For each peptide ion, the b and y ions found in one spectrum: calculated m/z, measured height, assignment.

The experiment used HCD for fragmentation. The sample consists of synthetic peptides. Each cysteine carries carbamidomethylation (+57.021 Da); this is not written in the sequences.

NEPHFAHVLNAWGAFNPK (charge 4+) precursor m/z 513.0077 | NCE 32
147.113	6	y(1)
244.093	15	b(2)
244.166	49	y(2)
253.142	2	y(4)^2+
288.661	2	y(5)^2+
358.208	12	y(3)
410.211	4	y(7)^2+
417.188	18	b(7)^2+
445.730	2	y(8)^2+
466.722	16	b(8)^2+
478.204	2	b(4)
505.277	28	y(4)
523.264	11	b(9)^2+
576.314	14	y(5)
580.286	39	b(10)^2+
615.804	29	b(11)^2+
625.273	2	b(5)
633.336	100	y(6)
696.310	2	b(6)
737.355	5	b(13)^2+
819.415	7	y(7)
833.369	7	b(7)
890.452	2	y(8)
932.437	4	b(8)
1004.495	1	y(9)
1045.521	2	b(9)

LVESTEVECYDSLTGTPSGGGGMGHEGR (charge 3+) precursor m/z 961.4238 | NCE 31
175.119	4	y(1)
213.160	34	b(2)
232.140	12	y(2)
342.202	11	b(3)
361.183	7	y(3)
429.234	2	b(4)
457.698	5	y(10)^2+
498.242	7	y(4)
501.215	4	y(11)^2+
530.282	2	b(5)
549.741	28	y(12)^2+
555.263	12	y(5)
600.265	3	y(13)^2+
628.775	2	y(14)^2+
659.325	4	b(6)
679.299	3	y(15)^2+
686.304	3	y(6)
743.325	4	y(7)
758.393	2	b(7)
779.357	2	y(17)^2+
800.347	6	y(8)
836.871	1	y(18)^2+
857.368	8	y(9)
887.436	2	b(8)
914.390	19	y(10)
918.402	1	y(19)^2+
998.418	4	y(20)^2+
1001.422	12	y(11)
1062.939	3	y(21)^2+
1098.474	100	y(12)
1112.473	2	y(22)^2+
1176.995	2	y(23)^2+
1199.522	8	y(13)
1227.518	2	y(24)^2+
1256.544	25	y(14)
1271.034	2	y(25)^2+
1335.556	3	y(26)^2+
1357.591	19	y(15)
1470.675	5	y(16)
1557.707	8	y(17)
1672.734	3	y(18)

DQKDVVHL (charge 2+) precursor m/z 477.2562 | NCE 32
132.102	34	y(1)
244.093	25	b(2)
269.161	100	y(2)
355.713	14	y(6)^2+
368.229	18	y(3)
372.188	4	b(3)
419.743	11	y(7)^2+
467.298	11	y(4)
487.215	16	b(4)
582.325	43	y(5)
586.283	19	b(5)
685.352	24	b(6)
710.420	43	y(6)

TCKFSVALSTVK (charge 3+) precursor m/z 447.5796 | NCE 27
147.113	13	y(1)
246.181	11	y(2)
262.086	12	b(2)
274.176	6	y(5)^2+
309.695	4	y(6)^2+
312.644	3	b(5)^2+
347.229	10	y(3)
359.229	1	y(7)^2+
362.178	4	b(6)^2+
390.181	3	b(3)
397.697	4	b(7)^2+
434.261	72	y(4)
537.249	5	b(4)
540.327	9	y(10)^2+
547.345	63	y(5)
618.382	100	y(6)
620.342	16	y(11)^2+
624.281	20	b(5)
717.451	9	y(7)
723.349	9	b(6)
794.387	12	b(7)
804.483	5	y(8)
951.551	7	y(9)

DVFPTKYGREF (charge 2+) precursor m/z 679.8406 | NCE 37
166.086	21	y(1)
215.103	35	b(2)
400.208	7	y(6)^2+
451.230	6	y(3)
499.259	23	y(8)^2+
508.251	20	y(4)
572.793	8	y(9)^2+
671.315	47	y(5)
799.410	32	y(6)
851.430	6	b(7)
900.457	43	y(7)
997.510	100	y(8)
1144.579	8	y(9)

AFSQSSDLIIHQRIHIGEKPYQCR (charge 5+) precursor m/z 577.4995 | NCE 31
175.119	18	y(1)
219.113	42	b(2)
306.145	8	b(3)
362.166	22	y(5)^2+
426.213	7	y(6)^2+
463.208	8	y(3)
562.295	16	y(13)^3+
575.787	11	y(9)^2+
607.981	47	y(14)^3+
626.271	8	y(4)
644.317	12	y(10)^2+
645.676	51	y(15)^3+
664.336	5	b(12)^2+
683.371	38	y(16)^3+
700.859	7	y(11)^2+
721.065	19	y(17)^3+
723.324	56	y(5)
759.408	34	y(18)^3+
778.909	8	y(12)^2+
788.418	27	y(19)^3+
817.429	100	y(20)^3+
842.939	11	y(13)^2+
850.447	5	b(22)^3+
851.419	7	y(6)
911.468	33	y(14)^2+
968.010	18	y(15)^2+
1024.552	7	y(16)^2+
1037.483	10	y(8)
1150.567	4	y(9)

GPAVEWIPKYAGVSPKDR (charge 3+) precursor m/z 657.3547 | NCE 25
155.081	15	b(2)
175.119	8	y(1)
226.119	31	b(3)
325.187	23	b(4)
454.230	8	b(5)
515.294	8	y(4)
602.326	15	y(5)
609.336	92	y(11)^2+
640.309	8	b(6)
665.878	31	y(12)^2+
753.393	15	b(7)
758.416	15	y(7)
758.917	62	y(13)^2+
823.438	100	y(14)^2+
829.453	8	y(8)
872.973	31	y(15)^2+
908.491	31	y(16)^2+
1217.664	8	y(11)

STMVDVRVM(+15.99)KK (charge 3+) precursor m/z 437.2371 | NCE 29
147.113	14	y(1)
189.087	19	b(2)
275.208	5	y(2)
320.127	1	b(3)
388.744	48	y(6)^2+
446.258	14	y(7)^2+
495.792	44	y(8)^2+
521.312	2	y(4)
561.312	100	y(9)^2+
611.836	16	y(10)^2+
677.413	1	y(5)
776.481	3	y(6)
891.508	8	y(7)
990.576	3	y(8)